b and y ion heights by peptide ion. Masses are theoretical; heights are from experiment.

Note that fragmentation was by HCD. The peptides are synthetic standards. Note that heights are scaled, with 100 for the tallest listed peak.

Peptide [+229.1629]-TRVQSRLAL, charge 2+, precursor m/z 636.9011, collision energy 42
132.102 30 y1
203.139 41 y2
331.218 17 b1
357.727 13 b4^2
401.243 8 b5^2
471.796 11 y8^2
472.324 10 y4
479.293 100 b6^2
487.319 22 b2
535.835 25 b7^2
559.356 76 y5
571.354 71 b8^2
586.387 13 b3
687.415 19 y6
714.446 8 b4
786.483 32 y7
801.478 27 b5
942.584 10 y8
1070.663 5 b7

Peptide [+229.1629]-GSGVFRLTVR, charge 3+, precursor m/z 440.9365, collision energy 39
175.119 100 y1
274.187 11 y2
287.192 4 b1
322.714 3 y5^2
374.224 11 b2
375.235 37 y3
396.248 6 y6^2
417.245 38 b6^2
431.245 99 b3
445.782 2 y7^2
473.787 10 b7^2
474.293 10 y8^2
488.319 55 y4
517.809 8 y9^2
524.311 38 b8^2
530.314 73 b4
573.845 20 b9^2
677.382 9 b5

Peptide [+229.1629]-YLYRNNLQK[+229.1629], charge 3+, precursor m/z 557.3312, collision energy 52
366.234 7 y4^2
376.276 46 y1
393.234 100 b1
413.245 5 b4^2
504.334 20 y2
506.318 71 b2
527.288 4 b6^2
617.418 5 y3
669.381 25 b3
731.461 2 y4
845.504 4 y5

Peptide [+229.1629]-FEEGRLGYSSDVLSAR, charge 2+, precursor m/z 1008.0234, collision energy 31
175.119 36 y1
246.156 5 y2
333.188 6 y3
377.239 5 b1
446.272 5 y4
506.281 9 b2
545.341 100 y5
635.324 16 b3
660.367 4 y6
690.865 26 y13^2
692.345 2 b4
735.857 18 b11^2
747.400 4 y7
755.386 25 y14^2
785.391 6 b12^2
819.908 2 y15^2
834.432 4 y8
841.933 6 b13^2
848.446 10 b5
885.449 6 b14^2
920.968 12 b15^2
961.530 3 b6
997.495 3 y9
1054.516 10 y10
1167.600 13 y11
1181.615 3 b8
1380.723 6 y13
1470.706 52 b11
1840.928 6 b15

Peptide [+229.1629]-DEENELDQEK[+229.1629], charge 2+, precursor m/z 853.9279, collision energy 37
345.197 92 b1
376.276 71 y1
474.240 37 b2
505.318 28 y2
603.282 37 b3
633.377 94 y3
717.325 37 b4
748.404 35 y4
846.368 69 b5
861.488 27 y5
959.452 28 b6
990.531 13 y6
1074.479 100 b7
1104.573 16 y7
1202.537 21 b8
1233.616 9 y8
1331.580 20 b9
1362.659 18 y9

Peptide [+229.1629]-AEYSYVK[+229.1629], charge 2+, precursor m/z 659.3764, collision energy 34
301.207 63 b1
376.276 100 y1
430.250 88 b2
475.344 38 y2
593.313 30 b3
638.407 24 y3
680.345 32 b4
725.440 31 y4
843.409 25 b5
888.503 25 y5
942.477 21 b6
1017.545 15 y6

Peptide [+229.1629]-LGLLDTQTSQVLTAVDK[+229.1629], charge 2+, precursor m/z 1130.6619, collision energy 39
343.254 27 b1
376.276 100 y1
400.276 27 b2
491.303 31 y2
513.360 37 b3
590.371 25 y3
626.444 22 b4
661.408 20 y4
741.471 70 b5
762.456 27 y5
842.518 12 b6
875.540 22 y6
970.577 19 b7
974.608 10 y7
1071.625 10 b8
1158.657 10 b9
1189.699 11 y9
1286.715 14 b10
1290.747 8 y10
1385.784 13 b11
1498.868 7 b12
1519.853 5 y12

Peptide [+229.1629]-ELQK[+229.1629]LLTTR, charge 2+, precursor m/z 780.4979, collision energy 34
175.119 90 y1
276.167 21 y2
359.213 100 b1
377.214 23 y3
472.297 47 b2
479.310 31 b4^2
490.298 13 y4
535.852 55 b5^2
544.853 6 y7^2
592.394 58 b6^2
600.355 57 b3
601.395 32 y8^2
603.382 20 y5
642.918 20 b7^2
693.442 15 b8^2
957.613 24 b4
960.640 19 y6
1070.697 23 b5
1088.699 27 y7
1183.781 19 b6
1201.783 45 y8

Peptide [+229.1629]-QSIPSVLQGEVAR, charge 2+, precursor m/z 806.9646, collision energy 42
175.119 48 y1
246.156 9 y2
345.224 17 y3
358.229 69 b1
436.253 1 y8^2
445.261 100 b2
474.267 2 y4
558.345 41 b3
655.398 2 b4
659.347 5 y6
742.430 16 b5
772.431 7 y7
841.498 16 b6
871.500 4 y8
954.582 6 b7
958.532 6 y9
1055.584 44 y10
1168.668 5 y11
1255.700 11 y12

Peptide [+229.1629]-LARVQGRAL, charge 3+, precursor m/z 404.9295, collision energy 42
132.102 34 y1
203.139 15 y2
285.700 32 b3^2
335.234 3 b4^2
343.254 100 b1
399.263 11 b5^2
400.248 7 y7^2
414.291 67 b2
416.262 35 y4
427.774 25 b6^2
435.767 25 y8^2
544.320 41 y5
643.389 24 y6

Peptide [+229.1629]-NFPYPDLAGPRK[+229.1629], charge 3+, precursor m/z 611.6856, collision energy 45
315.218 2 y3^2
343.729 3 y4^2
344.213 100 b1
376.276 48 y1
379.248 3 y5^2
435.790 32 y6^2
491.282 84 b2
493.303 2 y7^2
541.830 12 y8^2
588.334 9 b3
623.361 4 y9^2
629.430 1 y3
671.888 8 y10^2
686.451 5 y4
751.398 22 b4
757.488 6 y5
870.572 22 y6
963.477 16 b6
1076.561 1 b7
1082.652 21 y8
1245.715 4 y9
1342.768 7 y10

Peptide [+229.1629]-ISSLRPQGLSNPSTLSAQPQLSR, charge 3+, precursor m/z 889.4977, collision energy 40
175.119 70 y1
262.151 19 y2
300.677 2 y5^2
343.254 47 b1
375.235 14 y3
393.755 11 b5^2
400.225 4 y7^2
430.286 24 b2
500.283 2 y9^2
503.294 6 y4
506.311 5 b7^2
517.318 43 b3
534.822 12 b8^2
591.364 12 b9^2
600.346 87 y5
630.402 30 b4
634.880 22 b10^2
642.849 2 y12^2
691.901 100 b11^2
728.405 20 y6
740.428 14 b12^2
783.944 40 b13^2
786.503 12 b5
799.442 35 y7
834.468 39 b14^2
886.474 68 y8
891.010 17 b15^2
934.526 19 b16^2
970.044 6 b17^2
999.558 35 y9
1011.615 4 b7
1034.073 6 b18^2
1075.587 3 y20^2
1082.600 5 b19^2
1100.606 31 y10
1119.104 3 y21^2
1162.620 20 y22^2
1187.638 28 y11
1246.687 15 b22^2
1268.752 6 b10
1284.691 63 y12
1382.795 18 b11
1398.734 9 y13
1485.766 15 y14
1598.850 3 y15
1655.871 6 y16
1880.982 11 y18